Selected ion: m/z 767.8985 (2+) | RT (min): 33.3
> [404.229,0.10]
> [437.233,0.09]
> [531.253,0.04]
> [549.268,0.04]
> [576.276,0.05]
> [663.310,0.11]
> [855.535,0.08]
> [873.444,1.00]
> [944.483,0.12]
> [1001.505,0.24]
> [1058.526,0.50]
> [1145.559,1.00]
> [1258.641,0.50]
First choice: YLLSGGAPLSGDTQR (confidence 0.99)
Modified residues: none
Calculated mass: 1533.7787 Da
Error: +2.4 ppm
Intensity explained: 93%
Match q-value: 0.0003
Identified fragments:
404.229,y3
576.276,y5
663.310,y6
873.444,y8
944.483,y9
1001.505,y10
1058.526,y11
1145.559,y12
1258.641,y13

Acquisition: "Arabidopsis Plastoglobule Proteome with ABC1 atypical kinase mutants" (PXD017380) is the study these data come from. Sample from Arabidopsis thaliana. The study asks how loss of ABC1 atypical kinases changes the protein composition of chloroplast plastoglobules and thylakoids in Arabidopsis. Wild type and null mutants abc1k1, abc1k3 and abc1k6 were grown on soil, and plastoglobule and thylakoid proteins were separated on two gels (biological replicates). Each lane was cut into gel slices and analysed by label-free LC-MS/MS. The peptides result from digestion with trypsin. Data were collected on Q Exactive.